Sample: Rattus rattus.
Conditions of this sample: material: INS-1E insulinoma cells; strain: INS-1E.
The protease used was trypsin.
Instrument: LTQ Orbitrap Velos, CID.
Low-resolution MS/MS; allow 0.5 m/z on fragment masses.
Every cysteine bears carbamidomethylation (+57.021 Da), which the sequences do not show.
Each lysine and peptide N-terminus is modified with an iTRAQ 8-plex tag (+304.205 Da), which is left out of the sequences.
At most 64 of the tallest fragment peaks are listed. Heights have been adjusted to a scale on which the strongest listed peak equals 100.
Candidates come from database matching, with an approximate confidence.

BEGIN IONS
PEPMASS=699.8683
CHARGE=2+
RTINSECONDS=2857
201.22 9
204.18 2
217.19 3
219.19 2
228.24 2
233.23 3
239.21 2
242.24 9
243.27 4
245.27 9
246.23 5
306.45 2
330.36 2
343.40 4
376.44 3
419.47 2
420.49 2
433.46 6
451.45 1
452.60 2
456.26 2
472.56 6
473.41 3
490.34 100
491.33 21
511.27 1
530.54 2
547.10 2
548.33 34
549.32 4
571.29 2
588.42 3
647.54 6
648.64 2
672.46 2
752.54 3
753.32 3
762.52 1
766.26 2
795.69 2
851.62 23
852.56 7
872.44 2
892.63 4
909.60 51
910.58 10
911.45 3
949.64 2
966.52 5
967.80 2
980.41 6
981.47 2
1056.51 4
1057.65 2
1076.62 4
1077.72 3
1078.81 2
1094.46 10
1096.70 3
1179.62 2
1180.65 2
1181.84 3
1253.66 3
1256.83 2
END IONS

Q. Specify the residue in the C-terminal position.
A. R, arginine.

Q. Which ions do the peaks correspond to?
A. 343.40: y3, 490.34: y4, 752.54: y6, 851.62: y7, 966.52: y8, 433.46: b1, 548.33: b2, 647.54: b3, 909.60: b5, 1056.51: b6, 588.42: y5-17, 949.64: y8-17, 530.54: b2-18, 892.63: b5-17, 491.33: y4+i, 549.32: b2+i, 648.64: b3+i, 852.56: y7+i, 910.58: b5+i, 1057.65: b6+i

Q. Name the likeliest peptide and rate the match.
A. QDVFDFPAR
Certainty: 99%
Not ruled out: nothing close

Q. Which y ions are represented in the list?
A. y3, y4, y6, y7 and y8.

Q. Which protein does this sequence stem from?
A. Nuclear pore membrane glycoprotein 210 (Nup210, P11654, Rattus norvegicus), residues 1617 to 1625.